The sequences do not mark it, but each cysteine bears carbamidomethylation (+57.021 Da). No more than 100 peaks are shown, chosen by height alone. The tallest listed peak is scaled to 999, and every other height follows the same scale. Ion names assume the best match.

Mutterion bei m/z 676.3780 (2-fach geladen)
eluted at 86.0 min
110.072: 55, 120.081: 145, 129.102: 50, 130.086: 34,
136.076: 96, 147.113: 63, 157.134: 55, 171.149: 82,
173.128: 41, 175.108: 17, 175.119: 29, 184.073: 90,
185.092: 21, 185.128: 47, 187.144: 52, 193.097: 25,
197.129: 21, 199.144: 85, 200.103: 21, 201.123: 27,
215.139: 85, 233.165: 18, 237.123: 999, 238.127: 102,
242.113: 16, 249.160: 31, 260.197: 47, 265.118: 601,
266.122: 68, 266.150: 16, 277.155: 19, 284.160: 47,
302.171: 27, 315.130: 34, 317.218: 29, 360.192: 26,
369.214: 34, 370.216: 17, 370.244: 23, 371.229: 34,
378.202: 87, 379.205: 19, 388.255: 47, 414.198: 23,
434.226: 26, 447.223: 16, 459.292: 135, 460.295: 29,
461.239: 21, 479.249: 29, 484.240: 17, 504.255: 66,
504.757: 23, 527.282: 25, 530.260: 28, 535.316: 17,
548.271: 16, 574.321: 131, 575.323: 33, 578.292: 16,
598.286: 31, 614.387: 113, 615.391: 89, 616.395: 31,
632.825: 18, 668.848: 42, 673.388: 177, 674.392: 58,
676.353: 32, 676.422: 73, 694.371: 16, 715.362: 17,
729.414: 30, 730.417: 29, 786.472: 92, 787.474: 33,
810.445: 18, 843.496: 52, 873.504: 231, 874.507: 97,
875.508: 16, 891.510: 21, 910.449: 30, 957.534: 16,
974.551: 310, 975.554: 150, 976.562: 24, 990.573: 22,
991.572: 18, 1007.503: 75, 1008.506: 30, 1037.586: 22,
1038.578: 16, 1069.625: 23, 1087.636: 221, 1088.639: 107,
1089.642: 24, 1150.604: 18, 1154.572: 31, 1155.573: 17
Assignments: 147.113 (y_1 +K), 260.197 (y_2 +L), 388.255 (y_3 +Q), 459.292 (y_4 +A), 574.321 (y_5 +D), 673.388 (y_6 +V), 786.472 (y_7 +L), 873.504 (y_8 +S), 974.551 (y_9 +T), 1087.636 (y_10 +L), 265.118 (b_2 +TY), 378.202 (b_3 +L), 479.249 (b_4 +T), 129.102 (y_1-H2O), 130.086 (y_1-NH3), 370.244 (y_3-H2O), 371.229 (y_3-NH3), 957.534 (y_9-NH3), 1069.625 (y_10-H2O), 535.316 (y_10-H2O(2+)), 360.192 (b_3-H2O), 461.239 (b_4-H2O), 548.271 (b_5-H2O), 237.123 (a_2), 173.128 (int(SL-CO)), 187.144 (int(LT-CO)), 197.129 (int(LT-H2O)), 200.103 (int(AQ)), 201.123 (int(SL)), 215.139 (int(LT)), 249.160 (int(YL-CO)), 277.155 (int(YL)), 284.160 (int(LTS-H2O)), 302.171 (int(LTS)), 315.130 (int(DAQ)), 414.198 (int(VDAQ)), 136.076 (imm(Y)), 238.127 (a_2 M+1), 266.122 (b_2 M+1), 379.205 (b_3 M+1), 460.295 (y_4 M+1), 575.323 (y_5 M+1), 674.392 (y_6 M+1), 787.474 (y_7 M+1), 874.507 (y_8 M+1), 875.508 (y_8 M+2), 975.554 (y_9 M+1), 976.562 (y_9 M+2), 1088.639 (y_10 M+1), 1089.642 (y_10 M+2)
Candidate: TYLTSLVDAQLK
Estimated probability: 0.99
PTMs: none; Elemental formula: C61H102N14O20; Calculated mass: 1350.7395 Da; Precursor error: +1.5 ppm; Matched intensity: 71%; Bonds covered: 10 of 11; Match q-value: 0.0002; Protein's organism: Phaffia rhodozyma; Order not shown by the fragments: T1-Y2

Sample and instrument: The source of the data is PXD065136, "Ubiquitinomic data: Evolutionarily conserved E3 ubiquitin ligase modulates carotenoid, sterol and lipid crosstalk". organism=Phaffia rhodozyma. Sample details: strain: CBS 6938; genotype: wild type; material: cells; time: 12 h culture; extract: K-ε-GG ubiquitin remnant peptide enrichment. Protease used: trypsin. Spectra were acquired by HCD fragmentation; the instrument was Q Exactive HF-X.